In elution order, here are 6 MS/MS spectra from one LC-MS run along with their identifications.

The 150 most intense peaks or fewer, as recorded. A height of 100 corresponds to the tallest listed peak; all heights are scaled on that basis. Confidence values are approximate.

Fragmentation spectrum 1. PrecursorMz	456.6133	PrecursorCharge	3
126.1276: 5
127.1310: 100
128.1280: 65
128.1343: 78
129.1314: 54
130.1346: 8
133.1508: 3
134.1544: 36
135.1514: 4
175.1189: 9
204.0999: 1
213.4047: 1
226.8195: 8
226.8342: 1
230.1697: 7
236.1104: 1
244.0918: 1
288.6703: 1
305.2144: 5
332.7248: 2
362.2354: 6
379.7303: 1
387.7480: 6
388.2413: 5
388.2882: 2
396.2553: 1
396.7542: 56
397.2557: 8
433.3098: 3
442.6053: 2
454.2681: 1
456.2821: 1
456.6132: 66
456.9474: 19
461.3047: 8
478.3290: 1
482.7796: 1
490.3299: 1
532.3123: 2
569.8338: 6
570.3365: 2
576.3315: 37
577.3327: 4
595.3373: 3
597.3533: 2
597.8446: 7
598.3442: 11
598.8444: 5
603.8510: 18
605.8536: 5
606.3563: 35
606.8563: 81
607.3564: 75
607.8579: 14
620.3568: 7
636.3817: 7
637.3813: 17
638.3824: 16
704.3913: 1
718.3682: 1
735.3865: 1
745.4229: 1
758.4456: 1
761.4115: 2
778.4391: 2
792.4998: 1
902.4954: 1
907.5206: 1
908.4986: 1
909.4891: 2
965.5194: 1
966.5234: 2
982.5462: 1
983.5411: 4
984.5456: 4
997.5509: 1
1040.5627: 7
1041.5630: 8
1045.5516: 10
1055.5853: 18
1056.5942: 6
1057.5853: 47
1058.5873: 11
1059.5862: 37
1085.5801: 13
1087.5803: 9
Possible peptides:
1. [+304.2071]-GVDQGK[+304.2071]R (prob. 0.99)
Assignments: y1+ (175.12) | y3++ (332.72) | y4+ (792.50) | y4++ (396.75) | y5+ (907.52) | y5++ (454.27) | b1+ (362.24) | b2+ (461.30) | b3+ (576.33) | b4+ (704.39) | b5+ (761.41) | y4-NH3++ (388.24) | a2+ (433.31) | precursor+++ (456.61) | whole tag (305.21) | reporter (126.13) | reporter (127.13) | reporter (128.13) | reporter (128.13) | reporter (129.13) | reporter (130.13) | reporter (133.15) | reporter (134.15) | reporter (135.15) | y4++ isotope (397.26) | precursor+++ isotope (456.95) | b3+ isotope (577.33)

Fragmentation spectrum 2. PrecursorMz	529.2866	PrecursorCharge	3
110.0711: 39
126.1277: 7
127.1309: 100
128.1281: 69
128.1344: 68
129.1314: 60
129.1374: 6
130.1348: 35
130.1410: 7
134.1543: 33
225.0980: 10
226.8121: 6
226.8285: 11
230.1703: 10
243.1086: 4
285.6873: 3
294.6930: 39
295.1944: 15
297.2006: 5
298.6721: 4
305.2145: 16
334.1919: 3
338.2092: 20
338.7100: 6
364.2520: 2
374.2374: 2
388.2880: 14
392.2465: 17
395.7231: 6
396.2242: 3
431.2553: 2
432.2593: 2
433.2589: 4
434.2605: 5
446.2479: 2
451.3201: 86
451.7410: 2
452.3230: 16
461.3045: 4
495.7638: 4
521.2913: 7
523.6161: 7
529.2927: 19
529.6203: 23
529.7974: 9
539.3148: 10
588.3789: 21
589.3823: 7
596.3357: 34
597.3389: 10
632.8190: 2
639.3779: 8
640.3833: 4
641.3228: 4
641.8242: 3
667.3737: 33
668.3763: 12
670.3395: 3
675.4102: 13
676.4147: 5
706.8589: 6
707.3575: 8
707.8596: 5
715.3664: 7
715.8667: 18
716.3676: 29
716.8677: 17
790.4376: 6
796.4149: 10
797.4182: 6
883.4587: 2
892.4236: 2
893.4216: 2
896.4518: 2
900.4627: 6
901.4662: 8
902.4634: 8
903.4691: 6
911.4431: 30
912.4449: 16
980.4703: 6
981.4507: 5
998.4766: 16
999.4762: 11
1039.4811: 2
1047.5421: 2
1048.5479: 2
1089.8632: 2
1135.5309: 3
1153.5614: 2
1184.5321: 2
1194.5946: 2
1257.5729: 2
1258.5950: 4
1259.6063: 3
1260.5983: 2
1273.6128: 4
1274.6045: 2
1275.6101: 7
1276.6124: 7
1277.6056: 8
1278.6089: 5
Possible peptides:
1. [+304.2071]-SFGAEDSHK[+304.2071] (prob. 0.99)
Assignments: y1+ (451.32) | y2+ (588.38) | y2++ (294.69) | y3+ (675.41) | y3++ (338.21) | y4+ (790.44) | y4++ (395.72) | y6++ (495.76) | y7+ (1047.54) | b1+ (392.25) | b2+ (539.31) | b3+ (596.34) | b4+ (667.37) | b5+ (796.41) | b6+ (911.44) | b7+ (998.48) | b8+ (1135.53) | y5-H2O+ (901.47) | b7-H2O+ (980.47) | a1+ (364.25) | a4+ (639.38) | precursor-NH3+++ (523.62) | internal SH (225.10) | imm(H) (110.07) | whole tag (305.21) | reporter (126.13) | reporter (127.13) | reporter (128.13) | reporter (128.13) | reporter (129.13) | reporter (129.14) | reporter (130.13) | reporter (130.14) | reporter (134.15) | y2++ isotope (295.19) | y3++ isotope (338.71) | y4++ isotope (396.22) | y1+ isotope (452.32) | y2+ isotope (589.38) | b3+ isotope (597.34) | a4+ isotope (640.38) | b4+ isotope (668.38) | y3+ isotope (676.41) | b5+ isotope (797.42) | y5-H2O+ isotope (902.46) | y5-H2O+ 2nd isotope (903.47) | b6+ isotope (912.44) | b7+ isotope (999.48) | y7+ isotope (1048.55)

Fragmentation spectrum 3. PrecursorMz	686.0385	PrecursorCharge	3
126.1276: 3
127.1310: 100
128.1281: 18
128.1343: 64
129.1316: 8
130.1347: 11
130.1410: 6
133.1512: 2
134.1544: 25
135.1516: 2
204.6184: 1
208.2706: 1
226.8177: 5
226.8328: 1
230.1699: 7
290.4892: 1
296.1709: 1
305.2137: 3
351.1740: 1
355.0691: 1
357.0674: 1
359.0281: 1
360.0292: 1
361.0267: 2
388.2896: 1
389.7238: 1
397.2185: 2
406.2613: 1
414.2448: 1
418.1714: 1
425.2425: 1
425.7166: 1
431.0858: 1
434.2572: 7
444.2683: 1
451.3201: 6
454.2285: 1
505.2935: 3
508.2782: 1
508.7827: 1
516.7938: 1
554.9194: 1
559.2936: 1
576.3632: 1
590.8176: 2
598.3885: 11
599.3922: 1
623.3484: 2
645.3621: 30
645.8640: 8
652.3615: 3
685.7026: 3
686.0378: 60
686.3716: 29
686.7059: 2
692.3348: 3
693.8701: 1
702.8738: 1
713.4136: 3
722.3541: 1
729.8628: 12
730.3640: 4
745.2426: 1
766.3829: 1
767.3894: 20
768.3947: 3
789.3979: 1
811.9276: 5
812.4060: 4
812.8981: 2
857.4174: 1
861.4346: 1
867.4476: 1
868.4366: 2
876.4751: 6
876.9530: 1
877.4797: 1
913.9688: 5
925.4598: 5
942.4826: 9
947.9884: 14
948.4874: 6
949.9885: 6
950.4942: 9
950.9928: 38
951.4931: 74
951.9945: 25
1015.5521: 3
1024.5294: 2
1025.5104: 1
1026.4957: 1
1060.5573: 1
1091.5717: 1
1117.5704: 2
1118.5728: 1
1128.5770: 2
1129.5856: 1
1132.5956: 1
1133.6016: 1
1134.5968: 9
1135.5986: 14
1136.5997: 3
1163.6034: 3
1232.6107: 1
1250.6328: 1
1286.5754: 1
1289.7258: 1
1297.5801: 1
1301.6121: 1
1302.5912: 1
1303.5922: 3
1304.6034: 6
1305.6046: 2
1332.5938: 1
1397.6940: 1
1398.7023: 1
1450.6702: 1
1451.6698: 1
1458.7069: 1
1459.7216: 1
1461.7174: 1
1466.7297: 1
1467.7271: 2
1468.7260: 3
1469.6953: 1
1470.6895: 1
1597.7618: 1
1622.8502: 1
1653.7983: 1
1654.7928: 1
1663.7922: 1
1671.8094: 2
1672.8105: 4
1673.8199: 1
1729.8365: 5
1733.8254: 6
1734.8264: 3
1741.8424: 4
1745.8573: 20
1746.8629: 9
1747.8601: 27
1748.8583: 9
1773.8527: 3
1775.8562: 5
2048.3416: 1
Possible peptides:
1. [+304.2071]-EAFDTGVRYDFK[+304.2071] (prob. 0.99)
Assignments: y1+ (451.32) | y2+ (598.39) | y3+ (713.41) | y4+ (876.48) | y5++ (516.79) | y8+ (1289.73) | y8++ (645.36) | y9++ (702.87) | y11+ (1622.85) | y11++ (811.93) | b1+ (434.26) | b2+ (505.29) | b3+ (652.36) | b4+ (767.39) | b5+ (868.44) | b6+ (925.46) | b7+ (1024.53) | b8++ (590.82) | b10+ (1458.71) | b10++ (729.86) | y5-NH3+ (1015.55) | y5-NH3++ (508.28) | y9-H2O++ (693.87) | b8-NH3+ (1163.60) | a1+ (406.26) | precursor+++ (686.04) | internal TGVR (414.24) | whole tag (305.21) | reporter (126.13) | reporter (127.13) | reporter (128.13) | reporter (128.13) | reporter (129.13) | reporter (130.13) | reporter (130.14) | reporter (133.15) | reporter (134.15) | reporter (135.15) | y5-NH3++ isotope (508.78) | y2+ isotope (599.39) | y8++ isotope (645.86) | precursor+++ isotope (686.37) | precursor+++ 2nd isotope (686.71) | b10++ isotope (730.36) | b4+ isotope (768.39) | y4+ isotope (877.48) | b10+ isotope (1459.72)

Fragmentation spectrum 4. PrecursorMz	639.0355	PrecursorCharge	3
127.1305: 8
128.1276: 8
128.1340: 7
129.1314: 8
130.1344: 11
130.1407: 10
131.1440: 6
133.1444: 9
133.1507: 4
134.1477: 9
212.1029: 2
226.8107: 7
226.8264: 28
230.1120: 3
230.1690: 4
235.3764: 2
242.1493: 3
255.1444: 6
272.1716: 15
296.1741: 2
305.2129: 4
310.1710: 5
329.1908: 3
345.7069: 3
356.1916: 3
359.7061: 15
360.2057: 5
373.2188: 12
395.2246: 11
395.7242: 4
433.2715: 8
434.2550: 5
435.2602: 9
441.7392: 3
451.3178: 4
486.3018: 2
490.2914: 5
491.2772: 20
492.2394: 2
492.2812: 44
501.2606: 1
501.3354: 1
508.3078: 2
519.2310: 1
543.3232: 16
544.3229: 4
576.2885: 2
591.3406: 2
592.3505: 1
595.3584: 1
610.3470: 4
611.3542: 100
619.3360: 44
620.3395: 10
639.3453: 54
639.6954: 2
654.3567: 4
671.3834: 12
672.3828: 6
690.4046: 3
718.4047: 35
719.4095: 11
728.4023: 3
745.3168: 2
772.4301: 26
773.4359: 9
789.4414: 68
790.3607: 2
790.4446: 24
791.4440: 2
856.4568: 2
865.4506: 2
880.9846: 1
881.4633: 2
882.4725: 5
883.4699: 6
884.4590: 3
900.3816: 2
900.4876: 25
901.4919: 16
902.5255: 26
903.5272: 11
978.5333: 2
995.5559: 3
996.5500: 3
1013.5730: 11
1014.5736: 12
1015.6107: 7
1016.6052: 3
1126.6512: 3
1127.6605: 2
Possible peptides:
1. [+304.2071]-QGEVAILQTQGLTPR (prob. 0.99)
Assignments: y2+ (272.17) | y3+ (373.22) | y4+ (486.30) | y5+ (543.32) | y6+ (671.38) | y7+ (772.43) | y8+ (900.49) | y9+ (1013.57) | y10+ (1126.65) | b1+ (433.27) | b2+ (490.29) | b3+ (619.34) | b4+ (718.40) | b5+ (789.44) | b6+ (902.53) | b7+ (1015.61) | y2-NH3+ (255.14) | y3-NH3+ (356.19) | y6-NH3+ (654.36) | y8-H2O+ (882.47) | y8-NH3+ (883.47) | y8-H2O++ (441.74) | y9-H2O+ (995.56) | a3+ (591.34) | a4+ (690.40) | internal QT-H2O (212.10) | internal QT (230.11) | internal LQ (242.15) | whole tag (305.21) | reporter (127.13) | reporter (128.13) | reporter (128.13) | reporter (129.13) | reporter (130.13) | reporter (130.14) | reporter (131.14) | reporter (133.14) | reporter (133.15) | reporter (134.15) | y5+ isotope (544.32) | b3+ isotope (620.34) | y6+ isotope (672.38) | b4+ isotope (719.41) | y7+ isotope (773.44) | b5+ isotope (790.44) | b5+ 2nd isotope (791.44) | y8+ isotope (901.49) | b6+ isotope (903.53) | y9+ isotope (1014.57) | b7+ isotope (1016.61) | y10+ isotope (1127.66)

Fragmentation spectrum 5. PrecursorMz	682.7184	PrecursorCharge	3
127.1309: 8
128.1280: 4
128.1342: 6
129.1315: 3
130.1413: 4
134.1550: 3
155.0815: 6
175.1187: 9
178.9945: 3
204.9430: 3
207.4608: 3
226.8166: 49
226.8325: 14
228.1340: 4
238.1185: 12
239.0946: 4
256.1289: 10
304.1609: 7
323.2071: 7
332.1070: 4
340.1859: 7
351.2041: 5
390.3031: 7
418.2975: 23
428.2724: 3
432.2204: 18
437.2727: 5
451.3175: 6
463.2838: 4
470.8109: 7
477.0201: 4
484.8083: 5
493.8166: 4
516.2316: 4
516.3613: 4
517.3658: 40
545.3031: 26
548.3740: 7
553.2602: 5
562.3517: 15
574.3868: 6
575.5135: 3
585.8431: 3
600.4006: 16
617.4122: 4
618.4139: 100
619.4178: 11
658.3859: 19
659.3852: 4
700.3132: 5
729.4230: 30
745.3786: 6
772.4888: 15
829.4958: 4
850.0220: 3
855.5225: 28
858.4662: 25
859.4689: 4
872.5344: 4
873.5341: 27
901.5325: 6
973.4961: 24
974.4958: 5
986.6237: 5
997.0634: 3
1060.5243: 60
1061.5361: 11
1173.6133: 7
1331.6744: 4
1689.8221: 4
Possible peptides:
1. [+304.2071]-IVTPGTISDEALLQER (prob. 0.99)
Assignments: y1+ (175.12) | y2+ (304.16) | y3+ (432.22) | y4+ (545.30) | y5+ (658.39) | y6+ (729.42) | y7+ (858.47) | y8+ (973.50) | y9+ (1060.52) | y10+ (1173.61) | y12+ (1331.67) | b1+ (418.30) | b2+ (517.37) | b3+ (618.41) | b5+ (772.49) | b6+ (873.53) | b7+ (986.62) | b3-H2O+ (600.40) | b6-H2O+ (855.52) | a1+ (390.30) | internal PG (155.08) | internal TPG-H2O (238.12) | internal TPG (256.13) | internal SDE (332.11) | reporter (127.13) | reporter (128.13) | reporter (128.13) | reporter (129.13) | reporter (130.14) | reporter (134.16) | b3+ isotope (619.42) | y5+ isotope (659.39) | y7+ isotope (859.47) | y8+ isotope (974.50) | y9+ isotope (1061.54)

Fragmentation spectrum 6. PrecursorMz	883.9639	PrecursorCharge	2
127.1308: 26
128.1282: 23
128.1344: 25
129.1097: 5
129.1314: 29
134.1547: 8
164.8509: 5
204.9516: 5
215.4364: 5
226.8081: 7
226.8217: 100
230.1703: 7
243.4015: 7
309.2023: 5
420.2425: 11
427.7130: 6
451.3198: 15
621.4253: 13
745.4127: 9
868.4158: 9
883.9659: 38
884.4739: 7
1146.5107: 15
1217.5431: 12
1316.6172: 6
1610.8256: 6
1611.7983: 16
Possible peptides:
1. [+304.2071]-DWFDYDAVK[+304.2071] (prob. 0.99)
Assignments: y1+ (451.32) | y3+ (621.43) | b1+ (420.24) | b4+ (868.42) | b6+ (1146.51) | b7+ (1217.54) | b8+ (1316.62) | precursor++ (883.97) | reporter (127.13) | reporter (128.13) | reporter (128.13) | reporter (129.13) | reporter (134.15) | precursor++ isotope (884.47)

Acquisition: Proteolytic enzyme: trypsin. The spectra were recorded on Orbitrap Fusion Lumos.